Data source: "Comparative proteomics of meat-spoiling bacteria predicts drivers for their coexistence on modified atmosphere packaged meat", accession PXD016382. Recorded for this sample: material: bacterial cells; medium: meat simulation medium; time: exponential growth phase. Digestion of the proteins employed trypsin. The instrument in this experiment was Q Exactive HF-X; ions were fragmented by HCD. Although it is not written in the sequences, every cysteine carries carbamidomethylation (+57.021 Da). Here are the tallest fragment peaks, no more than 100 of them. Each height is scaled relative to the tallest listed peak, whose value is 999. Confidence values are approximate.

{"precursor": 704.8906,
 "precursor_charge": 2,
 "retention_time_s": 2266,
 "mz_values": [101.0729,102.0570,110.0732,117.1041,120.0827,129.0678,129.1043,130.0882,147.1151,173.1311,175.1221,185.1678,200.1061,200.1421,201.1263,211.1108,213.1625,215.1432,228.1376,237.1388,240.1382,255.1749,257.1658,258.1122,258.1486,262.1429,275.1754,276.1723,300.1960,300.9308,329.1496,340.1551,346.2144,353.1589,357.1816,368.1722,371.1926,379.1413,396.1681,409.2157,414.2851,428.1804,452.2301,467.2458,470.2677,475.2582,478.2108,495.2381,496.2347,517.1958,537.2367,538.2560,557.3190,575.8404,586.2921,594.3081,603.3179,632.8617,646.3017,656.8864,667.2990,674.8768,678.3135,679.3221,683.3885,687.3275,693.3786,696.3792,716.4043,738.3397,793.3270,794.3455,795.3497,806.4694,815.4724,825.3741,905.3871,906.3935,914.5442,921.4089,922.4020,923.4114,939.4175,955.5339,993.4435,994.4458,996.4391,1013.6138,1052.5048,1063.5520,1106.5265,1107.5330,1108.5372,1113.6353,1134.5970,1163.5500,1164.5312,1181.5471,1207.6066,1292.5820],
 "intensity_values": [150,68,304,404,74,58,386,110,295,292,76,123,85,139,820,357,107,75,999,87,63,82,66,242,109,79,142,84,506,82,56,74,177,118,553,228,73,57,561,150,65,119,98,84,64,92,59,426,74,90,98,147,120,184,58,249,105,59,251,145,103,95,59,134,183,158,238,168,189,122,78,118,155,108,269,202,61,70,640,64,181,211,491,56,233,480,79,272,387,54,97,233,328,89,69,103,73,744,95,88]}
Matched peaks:
m/z 147.1151: y1 +K
m/z 275.1754: y2 +Q
m/z 346.2144: y3 +A
m/z 475.2582: y4 +E
m/z 603.3179: y5 +Q
m/z 716.4043: y6 +I
m/z 815.4724: y7 +V
m/z 914.5442: y8 +V
m/z 1013.6138: y9 +V
m/z 575.8404: y10^2+ +H
m/z 632.8617: y11^2+ +N
m/z 396.1681: b3 +(carb)-TNH
m/z 495.2381: b4 +V
m/z 594.3081: b5 +V
m/z 693.3786: b6 +V
m/z 806.4694: b7 +I
m/z 1134.5970: b10 +QEA
m/z 129.1043: y1-H2O
m/z 130.0882: y1-NH3
m/z 257.1658: y2-H2O
m/z 258.1486: y2-NH3
m/z 586.2921: y5-NH3
m/z 379.1413: b3-NH3
m/z 478.2108: b4-NH3
m/z 368.1722: a3
m/z 467.2458: a4
m/z 696.3792: prec-NH3^2+
m/z 329.1496: internal-QEA
m/z 470.2677: internal-VIQE
m/z 101.0729: immonium Q
m/z 102.0570: immonium E
m/z 110.0732: immonium H
Leading candidate: (carb)-TNHVVVIQEAQK
Posterior probability: 0.85
Mods: carbamylation on the N-terminus | Mass error: +13.9 ppm | Cleavages seen: 11 of 11 | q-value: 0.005 | Protein: Alpha-ketoacid dehydrogenase subunit beta (pdhB, A0A1D2LSI4) | Location: 254-265 | Residues the ladder does not order: none